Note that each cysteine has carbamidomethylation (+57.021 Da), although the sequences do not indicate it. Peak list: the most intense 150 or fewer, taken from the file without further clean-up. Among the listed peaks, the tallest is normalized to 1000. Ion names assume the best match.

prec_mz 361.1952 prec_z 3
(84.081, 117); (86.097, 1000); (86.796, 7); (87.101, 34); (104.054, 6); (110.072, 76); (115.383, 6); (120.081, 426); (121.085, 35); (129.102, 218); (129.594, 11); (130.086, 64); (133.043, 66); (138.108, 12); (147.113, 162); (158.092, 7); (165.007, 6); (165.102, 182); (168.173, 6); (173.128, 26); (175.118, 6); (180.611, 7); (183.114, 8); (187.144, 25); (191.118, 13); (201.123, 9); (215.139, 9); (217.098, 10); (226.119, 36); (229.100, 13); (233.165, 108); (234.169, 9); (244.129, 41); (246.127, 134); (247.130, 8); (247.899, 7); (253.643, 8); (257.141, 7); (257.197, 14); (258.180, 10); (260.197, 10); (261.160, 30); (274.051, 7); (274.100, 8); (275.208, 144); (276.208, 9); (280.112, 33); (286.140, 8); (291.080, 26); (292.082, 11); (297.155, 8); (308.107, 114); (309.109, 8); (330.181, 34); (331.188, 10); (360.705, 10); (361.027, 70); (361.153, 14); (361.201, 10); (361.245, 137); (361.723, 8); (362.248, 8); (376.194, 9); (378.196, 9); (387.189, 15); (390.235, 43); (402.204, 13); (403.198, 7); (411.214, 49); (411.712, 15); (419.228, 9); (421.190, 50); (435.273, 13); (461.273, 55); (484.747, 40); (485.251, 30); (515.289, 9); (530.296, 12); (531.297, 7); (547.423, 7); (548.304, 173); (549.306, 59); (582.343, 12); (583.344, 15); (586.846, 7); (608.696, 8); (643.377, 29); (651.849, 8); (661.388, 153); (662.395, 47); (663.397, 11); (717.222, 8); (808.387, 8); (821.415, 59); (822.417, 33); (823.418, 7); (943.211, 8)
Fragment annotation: 84.081 [immonium K-NH3], 86.097 [immonium L/I], 87.101 [immonium L/I iso1], 120.081 [immonium F], 121.085 [immonium F iso1], 129.102 [y1-H2O], 129.594 [y2-NH3++], 130.086 [y1-NH3], 133.043 [immonium C(cam)], 138.108 [y2++], 147.113 [y1], 173.128 [int(LS-CO)], 183.114 [int(LS-H2O)], 201.123 [int(LS)], 233.165 [a2], 234.169 [a2 iso1], 244.129 [int(DK)], 257.197 [y2-H2O], 258.180 [y2-NH3], 261.160 [b2], 275.208 [y2], 276.208 [y2 iso1], 280.112 [int(FC-CO)], 308.107 [int(FC)], 309.109 [int(FC) iso1], 361.153 [int(CLS)], 387.189 [int(LSAD)], 390.235 [y3], 402.204 [y7-H2O++], 411.214 [y7++], 421.190 [b3], 461.273 [y4], 484.747 [y8++], 485.251 [y8++ iso1], 530.296 [y5-H2O], 531.297 [y5-H2O iso1], 548.304 [y5], 549.306 [y5 iso1], 643.377 [y6-H2O], 661.388 [y6], 662.395 [y6 iso1], 663.397 [y6 iso2], 821.415 [y7], 822.417 [y7 iso1], 823.418 [y7 iso2]
Peptide matches:
* IFCLSADKK (confidence 0.99)
Modified residues: only the fixed ones
Elemental formula: C48H80N12O14S
Monoisotopic mass: 1080.5638 Da
Error: +0.0 ppm
Matched intensity: 77%
Source protein: Destrin (DSTN, P60981)
Protein's organism: Homo sapiens
Measured neutral mass: 1080.564 Da
Order not shown by the fragments: none

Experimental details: Material from Homo sapiens was analysed. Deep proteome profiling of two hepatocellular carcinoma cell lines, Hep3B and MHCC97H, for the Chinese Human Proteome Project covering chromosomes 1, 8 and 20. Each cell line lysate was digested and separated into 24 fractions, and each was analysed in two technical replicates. Experimental condition: run type: fraction series; strain: Hep3B; material: cells; health: hepatocellular carcinoma; method: Q Exactive, data-dependent LC-MS/MS; fraction: fraction 14. Ion dissociation was performed by HCD.